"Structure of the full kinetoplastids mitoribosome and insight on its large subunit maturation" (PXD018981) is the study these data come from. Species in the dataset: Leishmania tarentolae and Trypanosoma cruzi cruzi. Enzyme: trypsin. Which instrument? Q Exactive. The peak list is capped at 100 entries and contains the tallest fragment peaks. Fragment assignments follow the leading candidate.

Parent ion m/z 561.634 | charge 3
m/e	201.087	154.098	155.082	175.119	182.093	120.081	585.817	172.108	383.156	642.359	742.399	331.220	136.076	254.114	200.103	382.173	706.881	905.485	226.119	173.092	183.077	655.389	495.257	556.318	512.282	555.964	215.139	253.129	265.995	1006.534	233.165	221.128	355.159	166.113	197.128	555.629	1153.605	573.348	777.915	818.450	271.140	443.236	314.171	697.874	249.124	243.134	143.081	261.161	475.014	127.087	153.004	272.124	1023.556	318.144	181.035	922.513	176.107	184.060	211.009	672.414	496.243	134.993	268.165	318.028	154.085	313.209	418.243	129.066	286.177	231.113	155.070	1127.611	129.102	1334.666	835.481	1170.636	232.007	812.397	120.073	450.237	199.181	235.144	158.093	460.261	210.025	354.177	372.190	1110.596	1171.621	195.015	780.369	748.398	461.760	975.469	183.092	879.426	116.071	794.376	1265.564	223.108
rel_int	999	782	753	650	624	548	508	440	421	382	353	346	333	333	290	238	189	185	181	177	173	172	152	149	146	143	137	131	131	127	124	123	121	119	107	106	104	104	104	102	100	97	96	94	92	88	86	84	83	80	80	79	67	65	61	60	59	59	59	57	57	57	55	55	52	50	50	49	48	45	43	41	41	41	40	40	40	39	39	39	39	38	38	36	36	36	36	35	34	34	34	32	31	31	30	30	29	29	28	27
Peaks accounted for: 175.119 (y1 +R) | 331.220 (y2 +R) | 166.113 (y2++) | 460.261 (y3 +E) | 573.348 (y4 +L) | 672.414 (y5 +V) | 835.481 (y6 +Y) | 418.243 (y6++) | 922.513 (y7 +S) | 461.760 (y7++) | 1023.556 (y8 +T) | 512.282 (y8++) | 1170.636 (y9 +F) | 585.817 (y9++) | 642.359 (y10++ +I) | 706.881 (y11++ +E) | 742.399 (y12++ +A) | 777.915 (y13++ +A) | 200.103 (b2 +QA) | 271.140 (b3 +A) | 158.093 (y1-NH3) | 313.209 (y2-H2O) | 443.236 (y3-NH3) | 556.318 (y4-NH3) | 655.389 (y5-NH3) | 818.450 (y6-NH3) | 905.485 (y7-NH3) | 1006.534 (y8-NH3) | 1153.605 (y9-NH3) | 697.874 (y11-H2O++) | 182.093 (b2-H2O) | 183.077 (b2-NH3) | 253.129 (b3-H2O) | 254.114 (b3-NH3) | 382.173 (b4-H2O) | 383.156 (b4-NH3) | 495.257 (b5-H2O) | 496.243 (b5-NH3) | 1334.666 (b12-H2O) | 172.108 (a2) | 555.629 (p-H2O+++) | 555.964 (p-NH3+++) | 143.081 (AA internal) | 173.092 (AE-CO internal) | 201.087 (AE internal) | 215.139 (EI-CO internal) | 221.128 (FT-CO internal) | 231.113 (FT-H2O internal) | 233.165 (IF-CO internal) | 243.134 (EI internal) | 249.124 (FT internal) | 261.161 (IF internal) | 272.124 (AAE internal) | 314.171 (AEI internal) | 120.081 (imm F) | 136.076 (imm Y)
Call: QAAEIFTSYVLERR, probability 0.99
Modifications: none
Matched intensity: 74%
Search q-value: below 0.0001
Neutral mass: 1681.880 Da
Residues the ladder does not order: none